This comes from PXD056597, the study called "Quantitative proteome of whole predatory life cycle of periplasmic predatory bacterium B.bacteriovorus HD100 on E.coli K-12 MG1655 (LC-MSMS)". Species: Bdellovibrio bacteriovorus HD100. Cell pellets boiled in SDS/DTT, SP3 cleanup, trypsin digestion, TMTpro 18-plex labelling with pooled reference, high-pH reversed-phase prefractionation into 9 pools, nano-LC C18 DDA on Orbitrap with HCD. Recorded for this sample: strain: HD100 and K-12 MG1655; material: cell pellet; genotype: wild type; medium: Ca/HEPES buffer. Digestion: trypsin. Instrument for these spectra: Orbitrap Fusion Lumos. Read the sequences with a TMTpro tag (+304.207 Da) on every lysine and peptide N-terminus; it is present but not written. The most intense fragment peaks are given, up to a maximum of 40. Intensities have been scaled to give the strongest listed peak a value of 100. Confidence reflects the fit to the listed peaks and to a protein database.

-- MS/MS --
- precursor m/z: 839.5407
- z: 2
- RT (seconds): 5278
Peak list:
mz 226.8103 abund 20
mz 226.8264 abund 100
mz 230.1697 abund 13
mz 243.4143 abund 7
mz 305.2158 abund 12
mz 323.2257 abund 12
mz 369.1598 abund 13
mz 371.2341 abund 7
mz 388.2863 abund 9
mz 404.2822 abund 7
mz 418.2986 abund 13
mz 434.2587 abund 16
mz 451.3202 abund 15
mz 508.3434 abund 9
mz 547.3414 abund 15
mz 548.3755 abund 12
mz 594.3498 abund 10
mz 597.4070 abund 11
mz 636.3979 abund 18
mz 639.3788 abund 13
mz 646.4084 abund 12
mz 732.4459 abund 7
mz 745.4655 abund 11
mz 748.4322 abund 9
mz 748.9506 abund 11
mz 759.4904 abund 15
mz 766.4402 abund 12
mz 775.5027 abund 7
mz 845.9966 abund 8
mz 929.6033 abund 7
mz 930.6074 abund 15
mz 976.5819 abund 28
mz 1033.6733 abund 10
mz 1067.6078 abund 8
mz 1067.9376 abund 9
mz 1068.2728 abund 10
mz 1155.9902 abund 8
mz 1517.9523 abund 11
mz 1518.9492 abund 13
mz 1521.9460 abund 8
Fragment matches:
whole tag 305.2158
b1 434.2587
y1 451.3202
y2 508.3434
b2 547.3414
y4 636.3979
b3 646.4084
y5-NH3 732.4459
b4 759.4904
b6 929.6033
Potential peptides: {"EIVLGLLGAGK": "99%"}
PTMs: only the fixed ones | Intensity explained: 23% | Bond coverage: 8 of 10 | Taxon: Bdellovibrio bacteriovorus